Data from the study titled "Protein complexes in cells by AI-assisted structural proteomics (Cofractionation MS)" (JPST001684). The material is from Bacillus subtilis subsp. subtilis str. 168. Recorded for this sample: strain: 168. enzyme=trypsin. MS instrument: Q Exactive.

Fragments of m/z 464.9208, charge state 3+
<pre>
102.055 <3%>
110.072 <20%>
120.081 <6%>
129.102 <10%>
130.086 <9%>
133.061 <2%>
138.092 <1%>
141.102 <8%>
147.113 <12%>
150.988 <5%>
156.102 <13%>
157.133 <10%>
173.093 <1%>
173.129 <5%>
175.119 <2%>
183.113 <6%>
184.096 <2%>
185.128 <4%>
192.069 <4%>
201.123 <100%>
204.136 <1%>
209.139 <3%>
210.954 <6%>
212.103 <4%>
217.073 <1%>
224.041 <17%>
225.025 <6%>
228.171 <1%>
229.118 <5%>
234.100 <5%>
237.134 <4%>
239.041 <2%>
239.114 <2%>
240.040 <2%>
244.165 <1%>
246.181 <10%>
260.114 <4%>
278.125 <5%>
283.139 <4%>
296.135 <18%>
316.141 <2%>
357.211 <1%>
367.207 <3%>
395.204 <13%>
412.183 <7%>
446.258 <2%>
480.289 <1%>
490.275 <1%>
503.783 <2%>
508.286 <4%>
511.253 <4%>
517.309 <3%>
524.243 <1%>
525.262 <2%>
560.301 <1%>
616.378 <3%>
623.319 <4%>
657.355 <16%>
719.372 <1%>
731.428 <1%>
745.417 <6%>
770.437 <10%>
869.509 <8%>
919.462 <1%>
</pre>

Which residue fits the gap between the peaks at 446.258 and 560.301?
The residue mass of asparagine (N) is 114.043, which matches the gap of 114.043.

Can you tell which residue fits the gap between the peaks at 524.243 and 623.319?
For a gap of 99.076, the match is valine (V), with residue mass 99.068.

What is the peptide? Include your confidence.
DIGTHVLPNAEVK (confident)

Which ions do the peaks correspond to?
102.055 (immonium E), 110.072 (immonium H), 129.102 (y1-H2O), 130.086 (y1-NH3), 147.113 (y1), 201.123 (a2), 209.139 (internal HV-CO), 212.103 (internal PN), 228.171 (y2-H2O), 229.118 (b2), 237.134 (internal HV), 239.114 (internal TH), 246.181 (y2), 278.125 (internal GTH-H2O), 283.139 (internal PNA), 296.135 (internal GTH), 357.211 (y3-H2O), 395.204 (internal GTHV), 412.183 (internal PNAE), 446.258 (y4), 503.783 (y9 2+), 511.253 (internal PNAEV), 524.243 (b5), 560.301 (y5), 623.319 (b6), 657.355 (y6), 770.437 (y7), 869.509 (y8)

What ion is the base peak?
Assignment for m/z 201.123: a2, i.e. the first 2 residues (DI), charge 1+, minus CO.